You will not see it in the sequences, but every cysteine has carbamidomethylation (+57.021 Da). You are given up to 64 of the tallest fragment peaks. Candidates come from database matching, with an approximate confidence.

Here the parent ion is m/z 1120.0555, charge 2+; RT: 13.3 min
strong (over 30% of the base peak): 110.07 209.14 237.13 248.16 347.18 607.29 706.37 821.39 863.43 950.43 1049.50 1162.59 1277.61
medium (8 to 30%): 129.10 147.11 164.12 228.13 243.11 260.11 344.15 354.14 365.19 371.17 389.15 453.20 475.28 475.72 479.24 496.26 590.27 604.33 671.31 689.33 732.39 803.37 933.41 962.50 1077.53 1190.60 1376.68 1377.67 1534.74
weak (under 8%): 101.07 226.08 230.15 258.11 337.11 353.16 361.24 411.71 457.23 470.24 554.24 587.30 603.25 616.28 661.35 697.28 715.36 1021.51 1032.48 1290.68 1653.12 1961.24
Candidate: HVQNQVDEVIDVMQENITK
Posterior probability: 99%
Intensity explained: 85%
Bonds covered: 17 of 18
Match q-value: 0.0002
Stretches of unproven order: H1-V2
Identified fragments:
147.11 y1
248.16 y2
361.24 y3
475.28 y4
604.33 y5
732.39 y6
863.43 y7
962.50 y8
1077.53 y9
1190.60 y10
237.13 b2
365.19 b3
479.24 b4
607.29 b5
706.37 b6
821.39 b7
950.43 b8
1049.50 b9
1162.59 b10
1277.61 b11
1376.68 b12
129.10 y1-H2O
230.15 y2-H2O
587.30 y5-NH3
715.36 y6-NH3
347.18 b3-H2O
590.27 b5-NH3
689.33 b6-NH3
803.37 b7-H2O
933.41 b8-NH3
1032.48 b9-NH3
209.14 a2
1021.51 a9
228.13 internal VQ
243.11 internal QN
258.11 internal QE
260.11 internal MQ
344.15 internal VDE
371.17 internal QNQ
389.15 internal MQE
457.23 internal DEVI
470.24 internal VQNQ
101.07 imm Q
110.07 imm H

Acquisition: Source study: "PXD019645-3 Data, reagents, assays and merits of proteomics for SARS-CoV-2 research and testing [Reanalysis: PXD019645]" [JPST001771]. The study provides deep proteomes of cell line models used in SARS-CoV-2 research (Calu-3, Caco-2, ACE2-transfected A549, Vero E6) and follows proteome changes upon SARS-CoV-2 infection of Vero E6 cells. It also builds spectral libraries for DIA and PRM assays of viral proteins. Recorded for this sample: material: cells. The peptides result from digestion with trypsin. These spectra were measured on Orbitrap Fusion Lumos.